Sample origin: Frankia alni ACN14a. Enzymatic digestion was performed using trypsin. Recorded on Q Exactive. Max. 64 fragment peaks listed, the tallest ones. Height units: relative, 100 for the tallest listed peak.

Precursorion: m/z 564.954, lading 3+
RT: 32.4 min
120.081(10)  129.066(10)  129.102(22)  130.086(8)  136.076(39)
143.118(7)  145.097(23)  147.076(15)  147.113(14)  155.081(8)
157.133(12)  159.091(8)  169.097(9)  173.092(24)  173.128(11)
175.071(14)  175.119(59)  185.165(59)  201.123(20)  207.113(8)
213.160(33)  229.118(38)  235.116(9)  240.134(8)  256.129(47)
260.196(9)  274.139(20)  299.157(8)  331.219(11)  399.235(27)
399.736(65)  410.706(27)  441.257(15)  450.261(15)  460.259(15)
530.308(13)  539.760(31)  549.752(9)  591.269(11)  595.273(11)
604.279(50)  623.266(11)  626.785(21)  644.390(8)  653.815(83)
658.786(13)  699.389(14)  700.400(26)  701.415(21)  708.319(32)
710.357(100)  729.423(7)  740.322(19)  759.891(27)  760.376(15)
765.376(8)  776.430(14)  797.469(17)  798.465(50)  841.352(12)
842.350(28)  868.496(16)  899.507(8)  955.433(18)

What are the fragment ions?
{"175.119": "y1", "331.219": "y2", "460.259": "y3", "539.760": "y9++", "604.279": "y10++", "653.815": "y11++", "710.357": "y12++", "759.891": "y13++", "175.071": "b2", "274.139": "b3", "595.273": "y10-H2O++", "256.129": "b3-H2O", "147.076": "a2"}

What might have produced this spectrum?
SSVLVESTLSDDERR [0.99]